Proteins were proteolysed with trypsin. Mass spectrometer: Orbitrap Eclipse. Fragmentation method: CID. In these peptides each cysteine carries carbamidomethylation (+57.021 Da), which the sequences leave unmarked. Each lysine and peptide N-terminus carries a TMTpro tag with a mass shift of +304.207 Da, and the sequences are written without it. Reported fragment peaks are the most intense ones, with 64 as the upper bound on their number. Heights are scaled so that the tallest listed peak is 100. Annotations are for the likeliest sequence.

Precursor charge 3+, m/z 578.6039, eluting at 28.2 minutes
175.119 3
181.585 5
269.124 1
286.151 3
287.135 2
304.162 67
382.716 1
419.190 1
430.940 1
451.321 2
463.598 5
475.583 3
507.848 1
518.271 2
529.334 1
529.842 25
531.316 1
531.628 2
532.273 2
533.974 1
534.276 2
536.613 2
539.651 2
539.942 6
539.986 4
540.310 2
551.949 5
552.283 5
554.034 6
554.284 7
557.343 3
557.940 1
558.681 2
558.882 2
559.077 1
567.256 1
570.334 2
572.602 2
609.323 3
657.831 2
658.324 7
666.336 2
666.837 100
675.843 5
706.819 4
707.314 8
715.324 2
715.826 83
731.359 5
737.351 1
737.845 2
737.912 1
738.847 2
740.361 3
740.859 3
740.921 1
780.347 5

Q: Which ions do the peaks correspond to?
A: 175.119 [y(1)], 304.162 [y(2)], 419.190 [y(3)], 532.273 [y(4)], 518.271 [b(6) 2+], 715.826 [b(9) 2+], 780.347 [b(10) 2+], 286.151 [y(2)-H2O], 287.135 [y(2)-NH3], 609.323 [b(8)-H3PO4 2+], 666.837 [b(9)-H3PO4 2+], 706.819 [b(9)-H2O 2+], 707.314 [b(9)-NH3 2+], 731.359 [b(10)-H3PO4 2+], 572.602 [p-H2O 3+]

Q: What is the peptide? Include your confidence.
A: MNTNNRS(+79.97)IDER
Est. probability: 0.95

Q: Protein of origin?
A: Acyl-CoA synthetase (PF3D7_1238800, Q8I535), residues 333 to 343.

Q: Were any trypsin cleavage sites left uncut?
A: The sequence shows 1: after R6.

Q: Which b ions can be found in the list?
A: b6, b9 and b10.